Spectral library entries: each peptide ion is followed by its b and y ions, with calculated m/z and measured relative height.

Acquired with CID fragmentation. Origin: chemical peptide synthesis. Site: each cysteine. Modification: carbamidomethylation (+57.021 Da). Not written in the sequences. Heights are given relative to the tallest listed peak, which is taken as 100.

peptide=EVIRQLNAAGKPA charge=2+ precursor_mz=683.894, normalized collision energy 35
229.118 : 1 <b2>;
315.203 : 3 <y3>;
342.202 : 2 <b3>;
370.227 : 2 <b6 2+>;
372.224 : 5 <y4>;
427.248 : 3 <b7 2+>;
443.261 : 5 <y5>;
462.767 : 5 <b8 2+>;
498.303 : 10 <b4>;
513.296 : 2 <y10 2+>;
514.298 : 5 <y6>;
526.796 : 5 <b10 2+>;
569.838 : 5 <y11 2+>;
590.844 : 16 <b11 2+>;
619.372 : 11 <y12 2+>;
626.362 : 16 <b5>;
628.341 : 7 <y7>;
639.370 : 33 <b12 2+>;
739.446 : 24 <b6>;
741.425 : 2 <y8>;
853.489 : 20 <b7>;
924.526 : 37 <b8>;
995.563 : 100 <b9>;
1052.585 : 83 <b10>;
1180.680 : 53 <b11>

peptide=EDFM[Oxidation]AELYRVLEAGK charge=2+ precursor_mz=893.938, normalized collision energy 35
275.171 : 12 <y3>;
404.214 : 8 <y4>;
517.298 : 4 <y5>;
616.366 : 8 <y6>;
698.369 : 4 <y12 2+>;
772.468 : 100 <y7>;
829.416 : 12 <y14 2+>;
935.531 : 16 <y8>;
1048.615 : 12 <y9>;
1171.509 : 4 <b9>;
1177.658 : 8 <y10>;
1248.695 : 8 <y11>;
1270.577 : 4 <b10>;
1383.661 : 12 <b11>;
1512.704 : 16 <b12>;
1583.741 : 8 <b13>

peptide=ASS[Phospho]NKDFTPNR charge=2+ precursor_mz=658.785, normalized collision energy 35
289.162 : 1 <y2>;
342.123 : 3 <b6 2+>;
386.215 : 30 <y3>;
415.658 : 3 <b7 2+>;
439.230 : 2 <y7 2+>;
440.118 : 2 <b4>;
487.262 : 29 <y4>;
496.251 : 100 <y8 2+>;
514.708 : 1 <b9 2+>;
568.213 : 5 <b5>;
571.729 : 5 <b10 2+>;
579.751 : 20 <y9 2+>;
623.267 : 7 <y10 2+>;
634.331 : 28 <y5>;
683.240 : 7 <b6>;
749.358 : 28 <y6>;
830.308 : 7 <b7>;
877.453 : 5 <y7>;
931.356 : 8 <b8>;
991.496 : 26 <y8>;
1142.451 : 2 <b10>

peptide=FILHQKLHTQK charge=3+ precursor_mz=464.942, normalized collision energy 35
257.143 : 1 <y4 2+>;
261.160 : 14 <b2>;
313.685 : 2 <y5 2+>;
376.219 : 3 <y3>;
377.732 : 1 <y6 2+>;
440.774 : 4 <b7 2+>;
441.761 : 4 <y7 2+>;
509.303 : 4 <b8 2+>;
510.291 : 20 <y8 2+>;
511.303 : 5 <b4>;
513.278 : 4 <y4>;
559.827 : 1 <b9 2+>;
566.833 : 100 <y9 2+>;
623.375 : 14 <y10 2+>;
626.362 : 2 <y5>;
754.457 : 1 <y6>;
767.456 : 2 <b6>;
882.516 : 2 <y7>

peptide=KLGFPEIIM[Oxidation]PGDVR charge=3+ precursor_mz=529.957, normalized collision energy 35
272.148 : 17 <y5 2+>;
274.187 : 17 <y2>;
336.689 : 2 <b6 2+>;
345.666 : 25 <y6 2+>;
389.214 : 3 <y3>;
393.231 : 4 <b7 2+>;
402.208 : 17 <y7 2+>;
446.236 : 36 <y4>;
449.773 : 13 <b8 2+>;
458.750 : 2 <y8 2+>;
523.291 : 28 <b9 2+>;
543.289 : 100 <y5>;
571.818 : 11 <b10 2+>;
600.328 : 22 <b11 2+>;
645.332 : 1 <y11 2+>;
657.842 : 12 <b12 2+>;
672.372 : 5 <b6>;
673.842 : 3 <y12 2+>;
690.324 : 25 <y6>;
707.376 : 3 <b13 2+>;
730.384 : 2 <y13 2+>;
785.456 : 20 <b7>;
803.408 : 4 <y7>;
898.540 : 12 <b8>;
1045.535 : 7 <y9>

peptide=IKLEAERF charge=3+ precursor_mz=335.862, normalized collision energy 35
166.086 : 14 <y1>;
242.186 : 8 <b2>;
261.637 : 7 <y4 2+>;
278.179 : 6 <b5 2+>;
322.187 : 7 <y2>;
326.158 : 7 <y5 2+>;
382.701 : 10 <y6 2+>;
420.751 : 23 <b7 2+>;
446.748 : 100 <y7 2+>;
451.230 : 14 <y3>;
484.313 : 2 <b4>;
522.267 : 15 <y4>

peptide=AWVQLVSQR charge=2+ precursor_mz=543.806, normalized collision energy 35
175.119 : 8 <y1>;
258.124 : 51 <b2>;
303.178 : 12 <y2>;
357.192 : 21 <b3>;
365.714 : 2 <y6 2+>;
390.210 : 100 <y3>;
415.248 : 17 <y7 2+>;
485.251 : 12 <b4>;
489.278 : 54 <y4>;
508.288 : 7 <y8 2+>;
598.335 : 31 <b5>;
602.362 : 31 <y5>;
697.403 : 62 <b6>;
730.421 : 57 <y6>;
784.435 : 7 <b7>;
829.489 : 51 <y7>;
912.494 : 7 <b8>

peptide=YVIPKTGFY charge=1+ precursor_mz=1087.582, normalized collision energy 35
487.219 : 2 <y4>;
615.314 : 4 <y5>;
702.419 : 7 <b6>;
712.366 : 100 <y6>;
759.440 : 3 <b7>;
825.451 : 13 <y7>;
906.508 : 17 <b8>